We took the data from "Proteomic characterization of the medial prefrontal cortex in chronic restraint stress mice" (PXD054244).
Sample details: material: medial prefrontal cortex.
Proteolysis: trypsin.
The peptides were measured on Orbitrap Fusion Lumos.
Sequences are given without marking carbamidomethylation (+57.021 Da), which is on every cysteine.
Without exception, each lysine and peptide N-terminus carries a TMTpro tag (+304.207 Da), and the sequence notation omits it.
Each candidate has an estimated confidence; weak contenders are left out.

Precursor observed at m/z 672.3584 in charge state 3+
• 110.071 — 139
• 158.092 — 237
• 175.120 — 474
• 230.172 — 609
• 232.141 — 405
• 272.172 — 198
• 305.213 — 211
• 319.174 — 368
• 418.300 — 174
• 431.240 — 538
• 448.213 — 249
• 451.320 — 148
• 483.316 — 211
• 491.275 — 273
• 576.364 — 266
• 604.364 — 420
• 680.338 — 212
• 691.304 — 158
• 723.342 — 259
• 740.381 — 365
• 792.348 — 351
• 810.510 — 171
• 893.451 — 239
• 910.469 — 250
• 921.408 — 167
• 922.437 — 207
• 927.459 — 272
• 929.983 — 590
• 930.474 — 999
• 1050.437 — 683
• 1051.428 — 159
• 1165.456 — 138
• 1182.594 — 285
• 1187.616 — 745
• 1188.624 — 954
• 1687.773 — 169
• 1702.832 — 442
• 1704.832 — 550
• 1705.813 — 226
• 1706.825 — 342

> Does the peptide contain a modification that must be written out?
No, nothing to report.

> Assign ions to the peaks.
y1-NH3 158.092, y1 175.120, y2 232.141, tag ion 305.213, y3 319.174, b1 418.300, y4 448.213, b3(2+) 483.316, y6 691.304, y7 792.348, y9 1050.437, y10 1165.456

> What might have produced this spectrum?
{"LKDEETNEESGR": 0.99}

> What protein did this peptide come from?
Erbin (Erbin, Q80TH2), residues 505 to 516.

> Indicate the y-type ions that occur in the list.
y1, y2, y3, y4, y6, y7, y9 and y10.